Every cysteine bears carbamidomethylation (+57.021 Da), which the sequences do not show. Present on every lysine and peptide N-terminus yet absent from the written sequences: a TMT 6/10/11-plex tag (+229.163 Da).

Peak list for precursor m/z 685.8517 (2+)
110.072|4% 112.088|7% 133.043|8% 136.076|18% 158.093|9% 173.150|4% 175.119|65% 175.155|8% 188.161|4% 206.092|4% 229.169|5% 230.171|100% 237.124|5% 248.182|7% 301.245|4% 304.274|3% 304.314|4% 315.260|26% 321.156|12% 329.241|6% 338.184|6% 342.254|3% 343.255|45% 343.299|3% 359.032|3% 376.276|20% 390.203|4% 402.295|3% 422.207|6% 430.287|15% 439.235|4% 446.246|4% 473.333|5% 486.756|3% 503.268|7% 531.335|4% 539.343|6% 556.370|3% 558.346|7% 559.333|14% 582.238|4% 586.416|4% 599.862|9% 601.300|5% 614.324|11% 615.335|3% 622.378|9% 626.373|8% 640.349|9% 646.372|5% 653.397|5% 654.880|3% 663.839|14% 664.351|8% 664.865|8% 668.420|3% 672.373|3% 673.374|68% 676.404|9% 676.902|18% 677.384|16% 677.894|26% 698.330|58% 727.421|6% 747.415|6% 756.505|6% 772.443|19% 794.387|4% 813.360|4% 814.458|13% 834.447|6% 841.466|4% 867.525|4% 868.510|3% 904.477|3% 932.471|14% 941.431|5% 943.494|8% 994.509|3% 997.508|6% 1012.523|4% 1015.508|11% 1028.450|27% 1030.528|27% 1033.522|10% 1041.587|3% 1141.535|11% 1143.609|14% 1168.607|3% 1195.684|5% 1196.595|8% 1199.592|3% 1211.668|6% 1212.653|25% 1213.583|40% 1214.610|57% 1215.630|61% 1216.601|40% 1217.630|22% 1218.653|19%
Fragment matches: y_1 = 175.12; y_2 = 338.18; y_3 = 439.24; y_5 = 698.33; y_6 = 813.36; y_8 = 1028.45; b_1 = 343.26; b_2 = 430.29; b_3 = 558.35; b_4 = 673.37; b_5 = 772.44; b_6 = 932.47; b_7 = 1033.52; b_8 = 1196.60; y_1-NH3 = 158.09; y_2-NH3 = 321.16; y_3-NH3 = 422.21; y_4-NH3 = 582.24; b_7-H2O = 1015.51; a_1 = 315.26; a_2 = 402.30; a_6 = 904.48; immonium R-NH3 = 112.09; immonium C(cam) = 133.04; immonium Y = 136.08; whole tag = 230.17
Best candidate: LSQDVCTYR
Probability: 99%
Mods: only the fixed ones
Monoisotopic mass: 1369.6863 Da
Matched intensity: 43%
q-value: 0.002
From protein: Thyrotropin subunit beta (Tshb, P04652)
Residues: 67-75
Observed mass: 1369.689 Da
Specificity: one end was not made by the enzyme
Residues whose order the peaks leave open: none

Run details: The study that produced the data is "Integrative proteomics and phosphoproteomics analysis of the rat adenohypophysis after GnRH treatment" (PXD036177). Organism: Rattus norvegicus. The sample: material: adenohypophysis; multiplexed conditions: negative control and GnRH (gonadorelin) treated. The enzyme used for digestion was trypsin. Fragmentation was carried out by HCD, with Q Exactive HF as the instrument.